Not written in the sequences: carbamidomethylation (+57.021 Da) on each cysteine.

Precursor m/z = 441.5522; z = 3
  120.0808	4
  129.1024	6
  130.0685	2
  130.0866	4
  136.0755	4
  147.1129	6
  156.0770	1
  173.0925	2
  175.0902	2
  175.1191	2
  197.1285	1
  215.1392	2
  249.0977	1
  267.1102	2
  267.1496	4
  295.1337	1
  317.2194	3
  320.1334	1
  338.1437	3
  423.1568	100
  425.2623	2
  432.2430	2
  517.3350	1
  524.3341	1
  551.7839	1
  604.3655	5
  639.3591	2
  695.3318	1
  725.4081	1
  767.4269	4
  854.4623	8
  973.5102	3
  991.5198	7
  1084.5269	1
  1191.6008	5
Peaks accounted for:
y1 +K 147.1129
y3 +GL 317.2194
y5 +SL 517.3350
y6 +S 604.3655
y7 +Y 767.4269
y8 +S 854.4623
y9 +H 991.5198
y11 +AE 1191.6008
y1-H2O 129.1024
y1-NH3 130.0866
y9-H2O 973.5102
y10-H2O++ 551.7839
a2 175.0902
int(AEH-H2O) 320.1334
int(AEH) 338.1437
immonium Y 136.0755
Best candidate: MAEHSYSSLGLK, 99%
PTMs: none; Molecular formula: C57H91N15O19S; Theoretical neutral mass: 1321.6336 Da; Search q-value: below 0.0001; Observed mass: 1321.635 Da

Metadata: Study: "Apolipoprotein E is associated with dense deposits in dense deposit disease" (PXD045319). Source species: Homo sapiens. Recorded for this sample: material: laser-microdissected glomeruli (FFPE kidney biopsy). Digestion enzyme: trypsin.